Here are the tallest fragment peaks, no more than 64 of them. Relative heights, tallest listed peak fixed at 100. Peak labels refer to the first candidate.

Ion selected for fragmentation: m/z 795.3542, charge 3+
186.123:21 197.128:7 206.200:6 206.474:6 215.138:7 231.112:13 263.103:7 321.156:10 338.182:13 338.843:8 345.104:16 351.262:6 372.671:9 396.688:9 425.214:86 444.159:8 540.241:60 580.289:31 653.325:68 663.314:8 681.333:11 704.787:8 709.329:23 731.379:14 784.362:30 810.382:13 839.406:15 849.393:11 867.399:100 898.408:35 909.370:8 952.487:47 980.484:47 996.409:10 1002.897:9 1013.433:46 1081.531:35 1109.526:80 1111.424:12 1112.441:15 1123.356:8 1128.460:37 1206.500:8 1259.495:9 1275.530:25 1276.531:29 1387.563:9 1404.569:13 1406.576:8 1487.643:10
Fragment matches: 867.399 (b7), 425.214 (y3), 1109.526 (b9), 653.325 (y5), 540.241 (y4), 952.487 (a8), 980.484 (b8), 1013.433 (y8), 1128.460 (y9), 898.408 (y7), 1081.531 (a9), 580.289 (b4), 784.362 (y6), 1276.531 (y10 isotope), 1275.530 (y10), 709.329 (b5), 345.104 (internal-DDN), 839.406 (a7), 1404.569 (y11), 338.182 (y2), 810.382 (b6), 849.393 (b7-H2O), 681.333 (a5), 321.156 (y2-NH3), 996.409 (y8-NH3), 396.688 (b6-H2O++), 263.103 (internal-FD)
Putative IDs:
- RFFEETGLEFDDNMIDSYR, probability 99%
Precursor error: -0.8 ppm
Intensity explained: 81%
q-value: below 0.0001
Measured neutral mass: 2383.041 Da

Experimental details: Taxonomy: Chlorobaculum tepidum TLS. Conditions of this sample: material: whole cell lysate; time: 20 hours post incubation. The digestion used trypsin. Fragmentation by HCD.